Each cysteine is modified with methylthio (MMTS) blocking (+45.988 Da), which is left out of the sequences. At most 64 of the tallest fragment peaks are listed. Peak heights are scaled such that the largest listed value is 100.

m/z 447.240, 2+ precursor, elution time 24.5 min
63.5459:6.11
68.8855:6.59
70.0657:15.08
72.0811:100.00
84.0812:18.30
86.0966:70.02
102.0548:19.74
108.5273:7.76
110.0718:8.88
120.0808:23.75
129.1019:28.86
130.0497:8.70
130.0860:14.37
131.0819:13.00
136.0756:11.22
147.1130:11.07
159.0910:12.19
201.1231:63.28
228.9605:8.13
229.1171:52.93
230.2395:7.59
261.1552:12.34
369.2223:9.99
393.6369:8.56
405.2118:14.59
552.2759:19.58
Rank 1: VEIFGSNK
Confidence: 99%
Lower-ranked matches: n/a
PTMs: none
Molecular formula: C40H64N10O13
Theoretical neutral mass: 892.4654 Da
Matched intensity: 78%
Order taken from the database: V1-E2, G5-S6
Fragment ions:
y1: 147.1130
y2: 261.1552
y4: 405.2118
y5: 552.2759
b2: 229.1171
y1-H2O: 129.1019
y1-NH3: 130.0860
a2: 201.1231
immonium V: 72.0811
immonium K-NH3: 84.0812
immonium L/I: 86.0966
immonium E: 102.0548
immonium F: 120.0808

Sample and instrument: Material from Diaphorina citri was analysed. Enzyme: trypsin. Tandem mass spectra were obtained on Q Exactive.